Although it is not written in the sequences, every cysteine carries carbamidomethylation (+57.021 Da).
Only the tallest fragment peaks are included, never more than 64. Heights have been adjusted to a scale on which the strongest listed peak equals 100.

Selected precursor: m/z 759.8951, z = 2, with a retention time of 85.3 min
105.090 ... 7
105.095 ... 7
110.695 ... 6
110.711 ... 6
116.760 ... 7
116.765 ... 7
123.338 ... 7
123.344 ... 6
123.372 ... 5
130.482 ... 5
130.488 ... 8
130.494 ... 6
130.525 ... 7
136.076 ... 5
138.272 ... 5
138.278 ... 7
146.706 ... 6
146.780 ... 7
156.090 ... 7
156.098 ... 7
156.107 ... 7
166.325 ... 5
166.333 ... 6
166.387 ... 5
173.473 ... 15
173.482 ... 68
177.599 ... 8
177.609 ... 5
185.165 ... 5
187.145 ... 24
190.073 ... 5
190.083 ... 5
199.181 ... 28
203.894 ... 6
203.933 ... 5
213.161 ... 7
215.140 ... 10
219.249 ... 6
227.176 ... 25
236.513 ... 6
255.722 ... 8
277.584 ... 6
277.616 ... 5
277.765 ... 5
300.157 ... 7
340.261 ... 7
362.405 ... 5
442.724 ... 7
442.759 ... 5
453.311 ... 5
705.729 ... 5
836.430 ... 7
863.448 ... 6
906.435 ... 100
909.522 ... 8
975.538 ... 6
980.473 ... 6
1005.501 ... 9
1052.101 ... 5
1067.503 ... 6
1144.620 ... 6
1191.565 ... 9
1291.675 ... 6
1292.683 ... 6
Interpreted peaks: y8 = 906.435, y9 = 1005.501, y11 = 1191.565, b2 = 215.140, a2 = 187.145, internal LDA = 300.157
Potential peptides:
1) TILDAVPGFDEVSR [90%]
Modified residues: none; Precursor mass error: +2.0 ppm; Share of listed intensity explained: 25%; Bond coverage: 4 of 13; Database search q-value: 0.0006; Measured neutral mass: 1517.776 Da; Order not shown by the fragments: T1-I2, D4-A5, P7-R14

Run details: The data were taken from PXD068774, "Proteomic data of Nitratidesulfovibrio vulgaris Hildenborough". This sample is of Nitratidesulfovibrio vulgaris str. Hildenborough origin. Recorded for this sample: strain: Hildenborough DSM 644; material: whole cell pellet; treatment: no sulfamethoxazole; dose: 0 µM; medium: hydrogen, acetate, sulfate; time: day 31, late stationary phase; extract: tryptic digest of crude extract. The peptides result from digestion with trypsin. For these measurements the instrument was Orbitrap Fusion and fragmentation was done by HCD.